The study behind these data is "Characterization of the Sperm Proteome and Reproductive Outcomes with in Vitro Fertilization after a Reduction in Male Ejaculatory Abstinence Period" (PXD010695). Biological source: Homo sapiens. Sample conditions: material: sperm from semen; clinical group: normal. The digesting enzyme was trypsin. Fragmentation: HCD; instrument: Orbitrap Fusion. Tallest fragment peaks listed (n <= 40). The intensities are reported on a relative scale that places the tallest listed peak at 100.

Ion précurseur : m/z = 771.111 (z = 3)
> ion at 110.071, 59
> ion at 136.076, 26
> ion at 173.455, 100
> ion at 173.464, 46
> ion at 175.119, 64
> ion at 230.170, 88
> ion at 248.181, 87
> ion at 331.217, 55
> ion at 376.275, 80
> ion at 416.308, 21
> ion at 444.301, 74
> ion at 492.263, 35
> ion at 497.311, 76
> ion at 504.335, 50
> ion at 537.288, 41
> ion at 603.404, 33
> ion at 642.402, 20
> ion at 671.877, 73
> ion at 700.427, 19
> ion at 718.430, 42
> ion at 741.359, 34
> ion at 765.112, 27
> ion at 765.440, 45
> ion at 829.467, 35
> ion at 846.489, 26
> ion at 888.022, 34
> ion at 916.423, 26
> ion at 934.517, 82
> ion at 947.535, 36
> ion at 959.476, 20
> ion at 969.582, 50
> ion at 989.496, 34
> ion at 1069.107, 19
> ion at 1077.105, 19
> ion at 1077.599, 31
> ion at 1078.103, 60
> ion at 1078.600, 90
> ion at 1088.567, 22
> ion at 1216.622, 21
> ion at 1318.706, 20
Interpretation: (+229.16)-TIPTLVDFSDVK(+229.16)PQHR
Reliability: 0.90
Other candidates: n/a
Modified residues: a TMT 6/10/11-plex tag on the N-terminus and a TMT 6/10/11-plex tag on K12; From protein: Protein SPMIP7 (SPMIP7, A4D263); Residues: 126-141; Protein's organism: Homo sapiens; Precursor neutral mass: 2310.311 Da
Explained peaks: 230.170 = intact tag | 934.517 = y14(2+) | 497.311 = y6(2+) | 444.301 = b2 | 671.877 = y9(2+) | 175.119 = y1 | 110.071 = imm. H | 331.217 = b1 | 969.582 = b7 | 765.440 = parent-NH3(3+) | 537.288 = y4 | 888.022 = b12(2+) | 765.112 = parent-H2O(3+) | 416.308 = a2 | 1318.706 = b10 | 642.402 = b4 | 1069.107 = b15(2+)